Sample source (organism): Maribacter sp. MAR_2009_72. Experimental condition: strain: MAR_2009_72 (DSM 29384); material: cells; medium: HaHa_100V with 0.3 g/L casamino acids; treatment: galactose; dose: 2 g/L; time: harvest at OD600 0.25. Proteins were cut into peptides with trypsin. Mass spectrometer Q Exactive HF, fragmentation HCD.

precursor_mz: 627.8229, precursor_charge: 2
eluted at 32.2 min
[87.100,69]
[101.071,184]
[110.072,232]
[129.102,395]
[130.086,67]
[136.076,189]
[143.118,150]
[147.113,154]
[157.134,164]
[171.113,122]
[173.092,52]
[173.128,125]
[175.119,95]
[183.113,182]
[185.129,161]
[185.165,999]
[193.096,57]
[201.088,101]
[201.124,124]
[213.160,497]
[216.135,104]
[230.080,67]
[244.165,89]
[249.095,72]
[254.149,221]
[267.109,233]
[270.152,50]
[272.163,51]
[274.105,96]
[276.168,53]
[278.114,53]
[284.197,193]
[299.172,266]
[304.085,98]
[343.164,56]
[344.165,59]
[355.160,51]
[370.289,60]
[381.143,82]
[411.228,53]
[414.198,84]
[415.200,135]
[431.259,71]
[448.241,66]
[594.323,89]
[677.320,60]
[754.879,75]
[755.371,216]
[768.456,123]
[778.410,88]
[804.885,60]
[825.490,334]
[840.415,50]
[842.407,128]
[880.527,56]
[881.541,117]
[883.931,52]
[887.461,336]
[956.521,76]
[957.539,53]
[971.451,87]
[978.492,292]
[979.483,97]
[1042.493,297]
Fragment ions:
185.165 → a2
213.160 → b2
129.102 → y1-H2O
1042.493 → y9
978.492 → y9-CH4SO
284.197 → b3
136.076 → immonium Y
147.113 → y1
842.407 → y7
594.323 → y5
778.410 → y7-CH4SO
971.451 → y8
431.259 → y4
130.086 → y1-NH3
Peptide candidates:
1. VIAETM(ox)YGNIK (prob. 99%)
Mods: oxidation on M6 | Elemental formula: C55H91N13O18S | Precursor error: -1.1 ppm | Explained intensity: 39% | Cleavages seen: 6 of 10 | Neutral mass: 1253.631 Da | Order not shown by the fragments: V1-I2, T5-M6, G8-I10